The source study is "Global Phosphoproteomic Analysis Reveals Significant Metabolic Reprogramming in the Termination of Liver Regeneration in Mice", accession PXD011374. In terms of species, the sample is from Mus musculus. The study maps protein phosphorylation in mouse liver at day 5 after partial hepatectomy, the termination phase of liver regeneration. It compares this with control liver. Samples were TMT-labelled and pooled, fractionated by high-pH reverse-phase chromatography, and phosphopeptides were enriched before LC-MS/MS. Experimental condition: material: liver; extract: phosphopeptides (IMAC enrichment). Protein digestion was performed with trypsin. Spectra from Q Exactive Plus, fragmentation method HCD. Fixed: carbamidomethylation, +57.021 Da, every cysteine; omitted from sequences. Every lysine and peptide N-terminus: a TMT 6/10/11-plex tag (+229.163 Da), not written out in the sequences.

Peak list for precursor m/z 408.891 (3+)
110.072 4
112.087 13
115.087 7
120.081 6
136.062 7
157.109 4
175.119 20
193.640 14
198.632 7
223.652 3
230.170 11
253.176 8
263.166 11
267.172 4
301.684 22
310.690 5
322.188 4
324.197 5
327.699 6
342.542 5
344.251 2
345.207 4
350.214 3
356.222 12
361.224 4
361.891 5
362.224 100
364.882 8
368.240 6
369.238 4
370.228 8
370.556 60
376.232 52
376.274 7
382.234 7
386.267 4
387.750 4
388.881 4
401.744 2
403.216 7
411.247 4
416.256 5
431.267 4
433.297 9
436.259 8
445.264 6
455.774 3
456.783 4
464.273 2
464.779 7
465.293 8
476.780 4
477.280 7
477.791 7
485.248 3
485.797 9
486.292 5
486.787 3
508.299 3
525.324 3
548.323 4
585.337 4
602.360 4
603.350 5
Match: RFS[+79.9663]PPRR
ID confidence: 99%
Modified residues: phosphorylation on S3; Formula: C48[13C]4H87N17[15N]O14P; Theoretical neutral mass: 1223.6491 Da; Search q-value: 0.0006; Neutral mass: 1223.651 Da
Peaks accounted for:
175.12  y1 +R
525.32  y4 +PPR
263.17  y4++
386.27  b1 +R
193.64  b1++
267.17  b2++ +F
157.11  y1-H2O
411.25  y3-NH3
508.30  y4-NH3
602.36  b3-H3PO4
301.68  b3-H3PO4++
350.21  b4-H3PO4++
476.78  b6-H3PO4++
376.23  precursor-H3PO4+++
403.22  precursor-NH3+++
112.09  imm(R-NH3)
120.08  imm(F)
230.17  intact tag